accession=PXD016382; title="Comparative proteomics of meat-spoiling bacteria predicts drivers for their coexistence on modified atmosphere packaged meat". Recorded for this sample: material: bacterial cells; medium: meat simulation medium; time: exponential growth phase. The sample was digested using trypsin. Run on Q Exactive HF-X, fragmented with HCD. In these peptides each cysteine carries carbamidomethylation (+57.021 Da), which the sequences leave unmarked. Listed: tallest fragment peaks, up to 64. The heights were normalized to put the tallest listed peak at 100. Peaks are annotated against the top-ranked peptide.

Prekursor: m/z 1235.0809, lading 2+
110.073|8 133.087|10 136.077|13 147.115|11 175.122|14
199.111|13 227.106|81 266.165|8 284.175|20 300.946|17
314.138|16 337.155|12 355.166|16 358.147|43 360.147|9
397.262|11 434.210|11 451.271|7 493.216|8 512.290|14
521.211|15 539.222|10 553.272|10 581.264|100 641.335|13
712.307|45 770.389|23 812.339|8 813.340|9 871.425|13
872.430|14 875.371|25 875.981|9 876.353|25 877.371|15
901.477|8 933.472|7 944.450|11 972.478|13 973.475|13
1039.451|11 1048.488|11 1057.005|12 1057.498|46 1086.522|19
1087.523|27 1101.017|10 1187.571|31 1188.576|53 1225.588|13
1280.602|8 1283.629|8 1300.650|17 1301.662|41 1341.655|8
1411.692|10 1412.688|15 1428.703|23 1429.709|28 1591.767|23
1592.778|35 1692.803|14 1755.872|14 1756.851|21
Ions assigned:
175.122 y1 +R
451.271 y3 +YL
770.389 y6 +GFD
1341.655 y11
1428.703 y12 +S
1591.767 y13 +Y
1692.803 y14 +T
136.077 imm. Y
1429.709 y12 M+1
1592.778 y13 M+1
Possible sequences: {"EAYNADITYSTNNELGFDYLR": "probable, 90%"}
Elemental formula: C109H157N27O39 | Monoisotopic mass: 2468.1132 Da | Precursor mass error: +13.8 ppm | Intensity explained: 15% | Bonds covered: 7 of 20 | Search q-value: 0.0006 | Species: Carnobacterium maltaromaticum | Precursor neutral mass: 2468.147 Da | Stretches of unproven order: E1-I7, T11-L15, G16-D18, Y19-L20